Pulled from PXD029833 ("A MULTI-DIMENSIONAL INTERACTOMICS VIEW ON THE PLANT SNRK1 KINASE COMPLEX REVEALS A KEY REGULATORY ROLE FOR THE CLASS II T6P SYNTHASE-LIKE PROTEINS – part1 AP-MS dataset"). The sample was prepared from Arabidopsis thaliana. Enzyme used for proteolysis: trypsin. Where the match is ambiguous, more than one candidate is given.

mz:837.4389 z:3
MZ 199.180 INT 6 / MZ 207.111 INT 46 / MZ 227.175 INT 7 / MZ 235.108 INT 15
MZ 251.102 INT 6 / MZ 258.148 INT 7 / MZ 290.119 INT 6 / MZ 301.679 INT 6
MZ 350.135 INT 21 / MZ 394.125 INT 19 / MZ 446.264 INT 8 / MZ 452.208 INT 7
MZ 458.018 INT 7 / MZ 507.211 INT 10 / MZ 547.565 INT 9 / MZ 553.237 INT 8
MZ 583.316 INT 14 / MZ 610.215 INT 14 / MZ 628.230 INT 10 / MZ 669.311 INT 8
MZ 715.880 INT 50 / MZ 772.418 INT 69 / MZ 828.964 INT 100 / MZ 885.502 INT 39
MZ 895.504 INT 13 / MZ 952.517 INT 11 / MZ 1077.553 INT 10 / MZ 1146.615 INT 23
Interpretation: SFDYDLIIIGAGVGGHGAALHAVEK (90%)
Modifications: none
Theoretical neutral mass: 2509.2965 Da
Precursor mass error: -0.7 ppm
Matched intensity: 86%
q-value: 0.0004
Order taken from the database: S1-F2, Y4-D5, G10-V13, G14-H16, G17-L20, A22-K25
Marked peaks:
y4+ 446.264
y5+ 583.316
y9+ 895.504
y12+ 1146.615
y16++ 715.880
y17++ 772.418
y18++ 828.964
y19++ 885.502
b2+ 235.108
b3+ 350.135
b5+ 628.230
y2-H2O+ 258.148
b5-H2O+ 610.215
a2+ 207.111
int. LI-CO 199.180
int. LI 227.175
int. DYD 394.125
int. DYDL 507.211